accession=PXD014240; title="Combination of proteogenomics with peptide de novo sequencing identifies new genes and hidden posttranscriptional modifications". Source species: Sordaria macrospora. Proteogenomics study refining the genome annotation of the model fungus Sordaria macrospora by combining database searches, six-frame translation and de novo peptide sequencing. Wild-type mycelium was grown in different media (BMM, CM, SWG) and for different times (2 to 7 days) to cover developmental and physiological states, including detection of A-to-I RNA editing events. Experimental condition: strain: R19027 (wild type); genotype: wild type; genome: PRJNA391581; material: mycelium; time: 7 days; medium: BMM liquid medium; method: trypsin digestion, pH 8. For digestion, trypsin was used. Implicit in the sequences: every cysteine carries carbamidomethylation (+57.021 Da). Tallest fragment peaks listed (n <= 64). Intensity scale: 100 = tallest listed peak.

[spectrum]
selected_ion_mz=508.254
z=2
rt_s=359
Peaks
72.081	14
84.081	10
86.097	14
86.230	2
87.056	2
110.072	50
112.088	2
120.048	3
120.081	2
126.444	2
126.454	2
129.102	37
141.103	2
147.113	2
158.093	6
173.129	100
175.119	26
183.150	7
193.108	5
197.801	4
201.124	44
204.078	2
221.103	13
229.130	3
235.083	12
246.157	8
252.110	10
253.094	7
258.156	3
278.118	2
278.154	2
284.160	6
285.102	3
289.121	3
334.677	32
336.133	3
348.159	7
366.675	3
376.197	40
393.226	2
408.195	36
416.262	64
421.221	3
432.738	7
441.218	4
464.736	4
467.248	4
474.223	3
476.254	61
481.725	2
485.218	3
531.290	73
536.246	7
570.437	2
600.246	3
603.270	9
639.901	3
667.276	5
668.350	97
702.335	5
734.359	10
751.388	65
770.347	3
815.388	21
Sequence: SLM(+15.99)HDGLAR
Confidence: 99%
Alternatives: nothing close
Mods: oxidation on M3
Molecular formula: C41H70N14O14S
Share of listed intensity explained: 80%
Source protein: 40S ribosomal protein S12 (SMACR_02194, A0A8S8ZUY9)
Residues: 41-49
Organism: Sordaria macrospora
Observed mass: 1014.493 Da
Assigned peaks: 173.129 a2; 668.350 y6; 531.290 y5; 751.388 y7-CH4SO; 416.262 y4; 476.254 precursor-CH4SO++; 110.072 immonium H; 201.124 b2; 376.197 y7-CH4SO++; 408.195 y7++; 334.677 y6++; 175.119 y1; 815.388 y7; 86.097 immonium L/I; 246.157 y2; 432.738 y8-CH4SO++; 536.246 b5-CH4SO; 348.159 b3; 253.094 internal HD; 158.093 y1-NH3; 284.160 b3-CH4SO; 464.736 y8++; 285.102 internal M(+15.99)H; 600.246 b5; 421.221 b4-CH4SO; 485.218 b4; 229.130 y2-NH3; 770.347 b7; 112.088 immonium R-NH3